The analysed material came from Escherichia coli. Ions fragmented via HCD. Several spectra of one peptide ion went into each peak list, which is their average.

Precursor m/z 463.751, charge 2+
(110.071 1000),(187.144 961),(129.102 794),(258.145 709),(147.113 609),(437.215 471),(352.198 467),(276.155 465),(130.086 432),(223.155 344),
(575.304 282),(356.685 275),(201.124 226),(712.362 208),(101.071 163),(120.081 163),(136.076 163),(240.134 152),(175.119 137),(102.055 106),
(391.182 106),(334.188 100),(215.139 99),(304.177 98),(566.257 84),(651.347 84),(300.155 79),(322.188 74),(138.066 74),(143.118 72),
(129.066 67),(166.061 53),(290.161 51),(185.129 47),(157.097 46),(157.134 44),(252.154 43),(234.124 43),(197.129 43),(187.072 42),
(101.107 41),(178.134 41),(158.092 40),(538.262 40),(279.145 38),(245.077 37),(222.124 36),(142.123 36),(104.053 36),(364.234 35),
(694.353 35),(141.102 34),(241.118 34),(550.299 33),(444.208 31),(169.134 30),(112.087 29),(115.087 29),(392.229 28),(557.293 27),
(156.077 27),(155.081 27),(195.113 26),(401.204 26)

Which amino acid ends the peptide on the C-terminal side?
That is lysine (K).

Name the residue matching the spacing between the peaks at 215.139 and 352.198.
The residue matching the gap of 137.059 is histidine (H), residue mass 137.059.

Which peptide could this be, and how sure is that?
TLHLADEK
How sure: confident

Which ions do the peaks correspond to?
147.113 = y1; 276.155 = y2; 391.182 = y3; 575.304 = y5; 712.362 = y6; 356.685 = y6 2+; 215.139 = b2; 352.198 = b3; 651.347 = b6; 129.102 = y1-H2O; 130.086 = y1-NH3; 258.145 = y2-H2O; 444.208 = y4-H2O; 557.293 = y5-H2O; 694.353 = y6-H2O; 197.129 = b2-H2O; 334.188 = b3-H2O; 187.144 = a2; 157.134 = LA-CO internal; 185.129 = LA internal; 187.072 = AD internal; 245.077 = DE internal; 300.155 = LAD internal; 322.188 = HLA internal; 364.234 = LHL internal; 437.215 = HLAD internal; 101.107 = Imm-K; 102.055 = Imm-E; 110.071 = Imm-H

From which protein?
Erythronate-4-phosphate dehydrogenase (pdxB, P05459), residues 185 to 192.

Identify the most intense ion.
Ion: Imm-H. m/z: 110.071. Corresponds to the immonium ion of histidine.

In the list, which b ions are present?
b2, b3 and b6.

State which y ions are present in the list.
y1, y2, y3, y5 and y6.